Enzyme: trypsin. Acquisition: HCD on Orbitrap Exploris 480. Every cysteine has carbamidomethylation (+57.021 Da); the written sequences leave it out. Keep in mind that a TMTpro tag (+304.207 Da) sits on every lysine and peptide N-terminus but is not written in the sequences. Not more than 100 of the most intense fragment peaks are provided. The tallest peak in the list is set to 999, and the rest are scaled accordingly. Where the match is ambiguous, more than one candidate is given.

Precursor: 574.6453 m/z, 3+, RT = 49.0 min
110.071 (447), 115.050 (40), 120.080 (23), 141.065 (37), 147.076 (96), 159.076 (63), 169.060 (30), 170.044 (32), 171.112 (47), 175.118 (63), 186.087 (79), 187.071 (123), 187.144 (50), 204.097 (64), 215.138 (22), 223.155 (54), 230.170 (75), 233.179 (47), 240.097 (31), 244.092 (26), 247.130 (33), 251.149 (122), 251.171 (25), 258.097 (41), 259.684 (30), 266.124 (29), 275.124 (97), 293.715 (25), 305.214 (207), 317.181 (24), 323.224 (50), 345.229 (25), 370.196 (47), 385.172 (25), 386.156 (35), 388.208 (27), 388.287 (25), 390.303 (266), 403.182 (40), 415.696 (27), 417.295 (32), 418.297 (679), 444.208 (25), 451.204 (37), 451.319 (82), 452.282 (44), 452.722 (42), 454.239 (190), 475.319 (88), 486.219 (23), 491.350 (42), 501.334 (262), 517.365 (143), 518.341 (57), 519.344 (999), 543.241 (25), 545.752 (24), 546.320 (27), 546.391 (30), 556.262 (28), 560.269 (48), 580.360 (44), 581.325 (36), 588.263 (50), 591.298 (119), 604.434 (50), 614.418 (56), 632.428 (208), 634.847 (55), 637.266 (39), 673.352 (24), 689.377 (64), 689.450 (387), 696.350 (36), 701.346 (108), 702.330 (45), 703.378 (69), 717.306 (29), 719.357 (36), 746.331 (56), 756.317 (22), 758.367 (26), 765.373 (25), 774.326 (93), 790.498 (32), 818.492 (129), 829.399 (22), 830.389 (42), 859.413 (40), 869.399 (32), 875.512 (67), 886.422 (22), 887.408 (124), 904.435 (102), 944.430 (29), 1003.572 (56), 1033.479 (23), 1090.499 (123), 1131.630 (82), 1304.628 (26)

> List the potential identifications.
LTIGEGQQHHLGGA
Match probability: 0.99
Other possibilities: -

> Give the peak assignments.
110.071 H immonium; 115.050 GG internal; 147.076 y2; 159.076 GE-CO internal; 169.060 GE-H2O internal; 171.112 IG internal; 186.087 y3-H2O; 187.071 GE internal; 187.144 TI-CO internal; 204.097 y3; 215.138 TI internal; 223.155 HL-CO internal; 244.092 GEG internal; 247.130 HH-CO internal; 251.149 HL internal; 266.124 QH internal; 275.124 HH internal; 305.214 cleaved tag; 317.181 y4; 388.208 HHL internal; 390.303 a1; 403.182 QHH internal; 415.696 y8-NH3++; 418.297 b1; 444.208 y9-NH3++; 451.204 GQQH internal; 452.722 y9++; 454.239 y5; 491.350 a2; 501.334 b2-H2O; 519.344 b2; 545.752 y11++; 591.298 y6; 604.434 a3; 614.418 b3-H2O; 632.428 b3; 634.847 b9++; 689.450 b4; 702.330 y7-NH3; 703.378 b10++; 719.357 y7; 790.498 a5; 818.492 b5; 830.389 y8-NH3; 875.512 b6; 887.408 y9-NH3; 904.435 y9; 1003.572 b7; 1033.479 y10; 1090.499 y11; 1131.630 b8; 1304.628 y13